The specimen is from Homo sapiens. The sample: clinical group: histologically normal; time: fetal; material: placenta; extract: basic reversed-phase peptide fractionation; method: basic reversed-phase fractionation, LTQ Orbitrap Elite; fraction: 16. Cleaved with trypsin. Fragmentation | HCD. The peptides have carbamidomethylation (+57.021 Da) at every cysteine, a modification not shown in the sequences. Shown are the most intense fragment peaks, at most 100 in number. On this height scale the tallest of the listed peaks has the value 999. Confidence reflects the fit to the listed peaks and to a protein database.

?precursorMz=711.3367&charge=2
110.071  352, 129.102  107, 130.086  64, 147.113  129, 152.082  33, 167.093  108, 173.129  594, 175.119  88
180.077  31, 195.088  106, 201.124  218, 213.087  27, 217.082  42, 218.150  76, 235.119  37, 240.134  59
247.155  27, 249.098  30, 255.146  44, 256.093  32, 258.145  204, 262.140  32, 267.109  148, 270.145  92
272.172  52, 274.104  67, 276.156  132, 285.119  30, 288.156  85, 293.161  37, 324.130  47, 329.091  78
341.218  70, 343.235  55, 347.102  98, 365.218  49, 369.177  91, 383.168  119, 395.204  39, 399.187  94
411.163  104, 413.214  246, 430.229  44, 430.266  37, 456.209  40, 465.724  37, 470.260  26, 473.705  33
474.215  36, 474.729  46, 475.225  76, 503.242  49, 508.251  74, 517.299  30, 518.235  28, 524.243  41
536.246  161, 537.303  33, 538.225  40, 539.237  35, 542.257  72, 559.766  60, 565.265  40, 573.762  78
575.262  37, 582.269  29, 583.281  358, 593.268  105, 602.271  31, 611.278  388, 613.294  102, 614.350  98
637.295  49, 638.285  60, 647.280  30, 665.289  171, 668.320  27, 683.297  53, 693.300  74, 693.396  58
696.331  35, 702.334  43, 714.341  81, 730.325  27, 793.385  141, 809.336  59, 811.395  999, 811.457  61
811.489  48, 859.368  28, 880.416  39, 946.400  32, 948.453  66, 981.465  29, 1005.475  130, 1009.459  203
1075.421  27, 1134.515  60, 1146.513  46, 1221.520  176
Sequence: SLSEGHPTAQ[Deamidated]HEK, 99%
Theoretical neutral mass: 1420.6583 Da; Mass error: +0.4 ppm; Explained intensity: 72%; Bond coverage: 11 of 12; Source protein: Very long-chain specific acyl-CoA dehydrogenase, mitochondrial (ACADVL, P49748); Species: Homo sapiens; Neutral mass: 1420.659 Da; Stretches of unproven order: S1-L2
Peak labels:
- 147.113: y1+
- 276.156: y2+
- 413.214: y3+
- 542.257: y4+
- 613.294: y5+
- 714.341: y6+
- 811.395: y7+
- 948.453: y8+
- 474.729: y8++
- 1005.475: y9+
- 503.242: y9++
- 1134.515: y10+
- 201.124: b2+
- 288.156: b3+
- 474.215: b5+
- 611.278: b6+
- 880.416: b9+
- 1009.459: b10+
- 1146.513: b11+
- 573.762: b11++
- 638.285: b12++
- 129.102: y1-H2O+
- 130.086: y1-NH3+
- 258.145: y2-H2O+
- 395.204: y3-H2O+
- 524.243: y4-H2O+
- 696.331: y6-H2O+
- 793.385: y7-H2O+
- 465.724: y8-H2O++
- 602.271: y11-H2O++
- 270.145: b3-H2O+
- 399.187: b4-H2O+
- 456.209: b5-H2O+
- 593.268: b6-H2O+
- 173.129: a2+
- 583.281: a6+
- 981.465: a10+
- 702.334: precursor-H2O++
- 167.093: int(GH-CO)
- 195.088: int(GH)
- 217.082: int(SE)
- 235.119: int(HP)
- 256.093: int(SEG-H2O)
- 267.109: int(Q[Deamidated]H)
- 274.104: int(SEG)
- 324.130: int(EGH)
- 411.163: int(SEGH)
- 536.246: int(PTAQ[Deamidated]H)
- 665.289: int(PTAQ[Deamidated]HE)
- 110.071: imm(H)